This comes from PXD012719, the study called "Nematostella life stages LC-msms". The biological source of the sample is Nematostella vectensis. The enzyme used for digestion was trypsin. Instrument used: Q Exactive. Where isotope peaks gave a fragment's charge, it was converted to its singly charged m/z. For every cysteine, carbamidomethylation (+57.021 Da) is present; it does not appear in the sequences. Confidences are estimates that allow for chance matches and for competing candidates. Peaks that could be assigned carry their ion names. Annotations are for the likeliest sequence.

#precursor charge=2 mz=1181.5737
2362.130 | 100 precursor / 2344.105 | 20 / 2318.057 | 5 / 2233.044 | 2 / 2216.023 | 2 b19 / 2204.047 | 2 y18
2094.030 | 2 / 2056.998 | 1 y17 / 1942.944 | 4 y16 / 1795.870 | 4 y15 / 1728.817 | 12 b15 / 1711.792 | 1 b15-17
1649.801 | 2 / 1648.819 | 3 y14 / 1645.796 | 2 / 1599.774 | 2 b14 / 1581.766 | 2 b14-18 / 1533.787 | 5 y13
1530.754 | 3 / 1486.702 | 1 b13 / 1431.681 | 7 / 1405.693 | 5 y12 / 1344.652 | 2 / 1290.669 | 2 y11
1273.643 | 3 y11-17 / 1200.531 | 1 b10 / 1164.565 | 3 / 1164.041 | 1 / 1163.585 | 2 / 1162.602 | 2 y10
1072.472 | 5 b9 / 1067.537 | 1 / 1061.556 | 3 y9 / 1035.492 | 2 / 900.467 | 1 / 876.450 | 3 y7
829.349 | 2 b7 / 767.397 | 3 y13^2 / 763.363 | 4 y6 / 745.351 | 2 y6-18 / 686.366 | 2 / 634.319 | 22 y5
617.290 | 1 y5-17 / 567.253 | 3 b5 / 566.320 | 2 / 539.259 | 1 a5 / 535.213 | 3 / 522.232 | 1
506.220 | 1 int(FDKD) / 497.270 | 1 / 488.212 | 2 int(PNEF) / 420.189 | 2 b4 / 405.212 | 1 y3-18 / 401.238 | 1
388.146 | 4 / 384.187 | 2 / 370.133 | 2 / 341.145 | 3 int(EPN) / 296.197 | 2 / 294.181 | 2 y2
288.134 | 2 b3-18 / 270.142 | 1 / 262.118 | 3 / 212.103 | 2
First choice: ASFNFFDKDQTGKLEPNEFK [high]
PTMs: none
Formula: C108H156N26O34
Mass error: +2.2 ppm
Explained intensity: 72%
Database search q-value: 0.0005
Measured neutral mass: 2361.133 Da
Order not fixed by the main ion series: A1-S2, G12-K13, P16-E18